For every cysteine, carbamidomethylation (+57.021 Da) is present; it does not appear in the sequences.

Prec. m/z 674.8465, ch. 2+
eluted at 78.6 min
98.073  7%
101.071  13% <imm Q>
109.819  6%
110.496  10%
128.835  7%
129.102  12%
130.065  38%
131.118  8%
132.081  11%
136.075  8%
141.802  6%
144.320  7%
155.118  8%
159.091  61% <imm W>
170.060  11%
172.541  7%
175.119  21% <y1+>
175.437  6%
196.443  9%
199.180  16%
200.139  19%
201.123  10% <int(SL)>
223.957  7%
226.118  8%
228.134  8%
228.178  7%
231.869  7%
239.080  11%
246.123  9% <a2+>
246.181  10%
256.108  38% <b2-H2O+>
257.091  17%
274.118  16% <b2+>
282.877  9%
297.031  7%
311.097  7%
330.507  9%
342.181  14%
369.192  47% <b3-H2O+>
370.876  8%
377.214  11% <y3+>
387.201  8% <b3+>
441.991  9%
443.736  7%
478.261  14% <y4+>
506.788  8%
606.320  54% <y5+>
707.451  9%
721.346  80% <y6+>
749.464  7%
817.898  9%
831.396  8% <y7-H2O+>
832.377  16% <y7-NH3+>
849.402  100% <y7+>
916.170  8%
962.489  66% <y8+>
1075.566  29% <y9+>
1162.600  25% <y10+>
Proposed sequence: WSLLQDQTTTR, confident
PTMs: none | Monoisotopic mass: 1347.6783 Da | Bonds covered: 9 of 10 | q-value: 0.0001 | Neutral mass: 1347.678 Da

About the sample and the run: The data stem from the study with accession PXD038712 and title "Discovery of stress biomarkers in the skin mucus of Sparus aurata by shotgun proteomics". Sample from Sparus aurata. The sample: material: skin mucus; treatment: hypoxia. The protease used was trypsin. Note that the instrument was Q Exactive.